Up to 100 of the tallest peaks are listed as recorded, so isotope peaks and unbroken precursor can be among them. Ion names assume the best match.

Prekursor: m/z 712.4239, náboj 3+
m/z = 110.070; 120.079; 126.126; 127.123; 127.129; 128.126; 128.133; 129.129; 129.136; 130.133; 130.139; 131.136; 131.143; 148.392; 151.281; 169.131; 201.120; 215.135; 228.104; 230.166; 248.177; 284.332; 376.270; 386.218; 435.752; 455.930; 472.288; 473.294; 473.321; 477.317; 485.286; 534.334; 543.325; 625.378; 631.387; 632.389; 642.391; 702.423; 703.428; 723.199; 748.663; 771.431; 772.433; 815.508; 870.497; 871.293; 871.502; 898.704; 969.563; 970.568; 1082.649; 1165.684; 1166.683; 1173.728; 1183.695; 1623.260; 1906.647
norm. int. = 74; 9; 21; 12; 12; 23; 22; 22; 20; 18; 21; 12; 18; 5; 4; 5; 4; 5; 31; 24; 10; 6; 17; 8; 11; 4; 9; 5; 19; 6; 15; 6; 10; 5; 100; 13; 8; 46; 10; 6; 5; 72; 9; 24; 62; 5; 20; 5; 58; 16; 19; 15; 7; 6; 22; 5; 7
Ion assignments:
376.27  y(1)
477.32  y(2)
534.33  y(3)
631.39  y(4)
702.42  y(5)
815.51  y(6)
472.29  b(2)
543.33  b(3)
642.39  b(4)
771.43  b(5)
870.50  b(6)
969.56  b(7)
1082.65  b(8)
1183.70  b(9)
1165.68  b(9)-H2O
215.14  int. IT
110.07  H immonium
230.17  cleaved tag
126.13  reporter ion
127.12  reporter ion
127.13  reporter ion
128.13  reporter ion
128.13  reporter ion
129.13  reporter ion
129.14  reporter ion
130.13  reporter ion
130.14  reporter ion
131.14  reporter ion
131.14  reporter ion
473.29  b(2)+i
632.39  y(4)+i
703.43  y(5)+i
772.43  b(5)+i
871.50  b(6)+i
970.57  b(7)+i
1166.68  b(9)-H2O+i
Best match: [+229.1629]-LQ[+0.9840]AVEVVITHLAPGTK[+229.1629]
Estimated probability: 98%
Intensity explained: 83%
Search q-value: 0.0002
Species: Mus musculus

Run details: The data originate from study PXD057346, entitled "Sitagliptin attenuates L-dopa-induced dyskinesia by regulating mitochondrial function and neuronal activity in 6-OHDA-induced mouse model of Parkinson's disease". Taxonomy: Mus musculus. The sample: run type: fraction series; material: striatum; mixed conditions: vehicle + L-dopa and sitagliptin + L-dopa; fraction: fraction 03. Cleavage enzyme: trypsin. Measured on Orbitrap Exploris 240 (HCD).